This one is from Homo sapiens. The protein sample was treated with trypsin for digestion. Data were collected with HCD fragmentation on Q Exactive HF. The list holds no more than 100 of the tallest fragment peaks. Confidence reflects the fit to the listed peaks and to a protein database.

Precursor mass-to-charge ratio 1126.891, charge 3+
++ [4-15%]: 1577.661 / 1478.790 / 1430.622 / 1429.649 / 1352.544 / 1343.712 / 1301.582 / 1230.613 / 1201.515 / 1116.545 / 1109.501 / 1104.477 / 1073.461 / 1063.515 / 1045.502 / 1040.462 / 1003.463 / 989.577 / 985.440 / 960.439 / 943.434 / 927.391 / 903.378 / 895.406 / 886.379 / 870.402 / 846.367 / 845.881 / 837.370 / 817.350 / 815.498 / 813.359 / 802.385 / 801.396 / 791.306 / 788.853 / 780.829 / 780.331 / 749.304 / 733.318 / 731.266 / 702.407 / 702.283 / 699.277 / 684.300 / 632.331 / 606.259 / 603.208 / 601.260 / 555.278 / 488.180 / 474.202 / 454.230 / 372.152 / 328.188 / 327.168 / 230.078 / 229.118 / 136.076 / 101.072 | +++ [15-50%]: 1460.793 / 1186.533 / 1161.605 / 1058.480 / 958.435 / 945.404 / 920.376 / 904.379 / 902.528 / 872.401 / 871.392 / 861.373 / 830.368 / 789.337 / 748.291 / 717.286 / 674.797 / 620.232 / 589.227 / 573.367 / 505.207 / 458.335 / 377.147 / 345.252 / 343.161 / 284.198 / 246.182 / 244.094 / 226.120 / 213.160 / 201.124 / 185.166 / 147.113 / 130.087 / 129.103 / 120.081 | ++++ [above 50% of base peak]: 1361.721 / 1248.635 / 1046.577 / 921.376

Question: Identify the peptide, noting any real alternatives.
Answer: DLPQTM[Oxidation]DQIQDQFNDLVISDGSSLEDLVVK
ID confidence: 99%

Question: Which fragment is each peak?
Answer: Imm-Q (101.07), Imm-F (120.08), y_1-H2O (129.10), y_1-NH3 (130.09), y_1 (147.11), int LV-CO (185.17), a_2 (201.12), int LV (213.16), int PQ (226.12), b_2 (229.12), int ND (230.08), int DQ (244.09), y_2 (246.18), int PQT (327.17), int DLV (328.19), int NDL (343.16), y_3 (345.25), int QDQ (372.15), int FND (377.15), b_4 (454.23), y_4 (458.34), int PQTM[Oxidation] (474.20), int DQFN (505.21), b_5 (555.28), y_5 (573.37), b_6-H2O (684.30), y_6 (702.41), int PQTM[Oxidation]DQ (717.29), y_7 (815.50), b_7 (817.35), y_8 (902.53), b_8-H2O (927.39), b_8 (945.40), b_9-H2O (1040.46), y_10 (1046.58), b_9 (1058.48), y_11 (1161.61), b_10 (1186.53), y_12-H2O (1230.61), y_12 (1248.64), b_11 (1301.58), y_13-H2O (1343.71), y_13 (1361.72), b_12 (1429.65), y_14 (1460.79)